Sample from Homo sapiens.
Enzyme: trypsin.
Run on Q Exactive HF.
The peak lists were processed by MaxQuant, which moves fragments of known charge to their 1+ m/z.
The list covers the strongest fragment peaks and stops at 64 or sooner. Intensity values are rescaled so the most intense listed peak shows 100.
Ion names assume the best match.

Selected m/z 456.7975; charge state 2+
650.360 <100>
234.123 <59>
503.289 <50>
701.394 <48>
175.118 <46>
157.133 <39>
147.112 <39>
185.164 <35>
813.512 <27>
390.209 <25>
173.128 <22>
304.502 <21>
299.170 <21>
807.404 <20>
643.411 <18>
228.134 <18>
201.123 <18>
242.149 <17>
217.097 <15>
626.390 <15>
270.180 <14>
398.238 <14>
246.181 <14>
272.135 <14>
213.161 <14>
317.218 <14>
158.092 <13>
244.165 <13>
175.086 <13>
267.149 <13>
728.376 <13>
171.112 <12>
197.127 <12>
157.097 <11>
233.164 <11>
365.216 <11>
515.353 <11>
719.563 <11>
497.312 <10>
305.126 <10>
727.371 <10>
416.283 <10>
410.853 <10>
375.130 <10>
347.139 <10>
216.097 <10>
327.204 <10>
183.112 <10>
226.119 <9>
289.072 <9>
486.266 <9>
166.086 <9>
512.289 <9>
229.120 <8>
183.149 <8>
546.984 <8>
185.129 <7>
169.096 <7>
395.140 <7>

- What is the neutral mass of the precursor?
  911.580 Da, which is the difference m/z − 1.00728 multiplied by 2.

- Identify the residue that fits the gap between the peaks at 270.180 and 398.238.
  Delta = 128.058; match: glutamine (Q) (residue mass 128.059).

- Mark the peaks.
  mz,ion
147.112,y1 +K
246.181,y2 +V
317.218,y3 +A
416.283,y4 +V
515.353,y5 +V
643.411,y6 +Q
813.512,y8 +GL
157.097,b2 +VG
270.180,b3 +L
398.238,b4 +Q
626.390,y6-17

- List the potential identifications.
  - VGLQVVAVK - 99%